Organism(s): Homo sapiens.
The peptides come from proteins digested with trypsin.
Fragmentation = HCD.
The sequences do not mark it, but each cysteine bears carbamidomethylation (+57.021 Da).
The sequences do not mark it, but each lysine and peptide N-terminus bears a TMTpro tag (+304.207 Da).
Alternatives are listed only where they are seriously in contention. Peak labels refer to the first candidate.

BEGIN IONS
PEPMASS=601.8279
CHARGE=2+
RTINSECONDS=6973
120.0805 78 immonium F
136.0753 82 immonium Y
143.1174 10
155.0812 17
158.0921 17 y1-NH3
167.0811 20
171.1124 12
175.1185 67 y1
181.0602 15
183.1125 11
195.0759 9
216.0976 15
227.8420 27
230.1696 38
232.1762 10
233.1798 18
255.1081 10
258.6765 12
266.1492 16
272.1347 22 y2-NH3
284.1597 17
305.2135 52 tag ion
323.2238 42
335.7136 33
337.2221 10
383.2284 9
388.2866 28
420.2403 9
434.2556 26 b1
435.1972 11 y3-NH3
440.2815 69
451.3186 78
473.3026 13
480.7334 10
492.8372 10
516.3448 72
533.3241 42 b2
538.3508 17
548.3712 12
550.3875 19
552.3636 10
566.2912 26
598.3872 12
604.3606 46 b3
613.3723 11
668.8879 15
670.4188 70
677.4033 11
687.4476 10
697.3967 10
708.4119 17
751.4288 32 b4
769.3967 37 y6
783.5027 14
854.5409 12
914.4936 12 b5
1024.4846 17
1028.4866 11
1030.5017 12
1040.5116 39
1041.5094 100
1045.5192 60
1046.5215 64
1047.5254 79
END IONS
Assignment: EVAFYNR
Estimated probability: 99%
Mods: only the fixed ones
Molecular formula: C49[13C]7H84N12[15N]2O15
Calculated monoisotopic mass: 1201.6416 Da
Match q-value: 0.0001
Residues whose order the peaks leave open: none